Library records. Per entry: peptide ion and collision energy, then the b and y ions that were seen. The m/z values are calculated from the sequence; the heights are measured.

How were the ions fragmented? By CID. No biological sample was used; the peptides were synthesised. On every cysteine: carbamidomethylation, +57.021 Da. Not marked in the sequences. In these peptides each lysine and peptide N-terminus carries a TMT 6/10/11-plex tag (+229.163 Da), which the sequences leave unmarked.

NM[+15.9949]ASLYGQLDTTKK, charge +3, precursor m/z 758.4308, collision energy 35
344.213	4	b1+
367.270	3	y2++
376.276	11	y1+
417.794	4	y3++
468.318	100	y4++
491.249	3	b2+
525.832	8	y5++
562.286	2	b3+
646.403	2	y7++
649.318	3	b4+
733.534	4	y2+
762.402	5	b5+
812.987	6	y10++
834.581	4	y3+
856.503	7	y11++
892.022	13	y12++
925.465	6	b6+
935.629	6	y4+
949.508	5	b13++
965.540	4	y13++
982.487	4	b7+
1050.656	15	y5+
1110.545	3	b8+
1163.740	3	y6+
1223.629	1	b9+
1338.656	16	b10+
1348.820	2	y8+

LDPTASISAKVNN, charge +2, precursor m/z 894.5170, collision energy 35
343.254	9	b1+
458.281	100	b2+
656.382	3	b4+
703.430	3	y4+
721.935	33	b10++
727.419	6	b5+
771.469	17	b11++
774.467	4	y5+
814.451	7	b6+
828.490	23	b12++
861.499	7	y6+
927.535	5	b7+
974.583	3	y7+
1014.567	3	b8+
1061.615	7	y8+
1085.604	5	b9+
1132.652	3	y9+
1233.700	1	y10+
1330.753	61	y11+
1445.780	6	y12+
1541.930	2	b11+

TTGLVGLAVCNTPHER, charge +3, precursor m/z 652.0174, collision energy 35
221.114	1	y3++
269.640	2	y4++
304.162	7	y2+
320.164	1	y5++
331.218	3	b1+
377.186	3	y6++
432.266	1	b2+
441.220	7	y3+
457.201	16	y7++
489.287	8	b3+
506.735	26	y8++
538.273	85	y4+
542.254	15	y9++
598.796	5	y10++
602.371	33	b4+
627.306	17	y11++
639.321	22	y5+
676.841	3	y12++
701.440	28	b5+
733.383	1	y13++
753.364	37	y6+
758.461	100	b6+
761.893	2	y14++
812.417	5	y15++
825.945	19	b14++
871.545	33	b7+
890.467	26	b15++
913.394	77	y7+
942.582	44	b8+
1012.463	35	y8+
1041.651	26	b9+
1083.500	17	y9+
1196.584	1	y10+
1201.681	5	b10+
1253.606	2	y11+
1315.724	1	b11+
1416.772	2	b12+

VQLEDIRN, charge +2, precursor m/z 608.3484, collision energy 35
289.162	12	y2+
329.239	24	b1+
402.246	73	y3+
457.297	28	b2+
517.273	70	y4+
542.322	53	b7++
570.381	28	b3+
646.315	8	y5+
699.424	96	b4+
759.400	13	y6+
814.451	100	b5+
887.458	26	y7+

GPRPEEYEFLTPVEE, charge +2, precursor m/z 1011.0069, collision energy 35
376.171	1	y3+
473.224	54	y4+
529.777	3	b7++
540.346	6	b3+
574.272	17	y5+
594.298	19	b8++
667.833	37	b9++
687.356	3	y6+
724.375	66	b10++
766.441	61	b5+
774.898	100	b11++
834.424	3	y7+
872.959	7	b13++
895.484	9	b6+
963.467	11	y8+
1058.547	3	b7+
1187.589	14	b8+
1334.658	9	b9+
1447.742	20	b10+
1548.790	34	b11+

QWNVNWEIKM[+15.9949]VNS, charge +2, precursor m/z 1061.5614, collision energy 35
358.229	14	b1+
658.351	29	b3+
757.419	43	b4+
823.455	14	y5+
828.967	57	b9++
871.462	43	b5+
902.484	43	b10++
936.539	14	y6+
952.019	57	b11++
1009.040	100	b12++
1186.584	43	b7+
1299.668	29	b8+
1365.703	14	y9+

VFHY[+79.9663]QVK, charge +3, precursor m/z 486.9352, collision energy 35
302.205	1	y3++
307.187	52	b3++
329.239	10	b1+
376.276	91	y1+
423.720	4	y4++
428.701	100	b4++
475.344	69	y2+
476.307	53	b2+
492.249	35	y5++
542.265	29	b6++
565.784	9	y6++
603.403	51	y3+
613.366	57	b3+
846.432	18	y4+
856.396	6	b4+

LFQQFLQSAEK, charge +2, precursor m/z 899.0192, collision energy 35
343.254	40	b1+
376.276	56	y1+
490.323	43	b2+
505.318	33	y2+
576.355	37	y3+
590.332	13	y8++
618.381	60	b3+
663.387	96	y4+
746.440	100	b4+
791.446	58	y5+
893.508	1	b5+
904.530	44	y6+
1006.592	67	b6+
1051.599	76	y7+
1134.651	69	b7+
1179.657	48	y8+
1221.683	25	b8+
1292.720	15	b9+
1307.716	41	y9+
1421.763	51	b10+
1454.784	65	y10+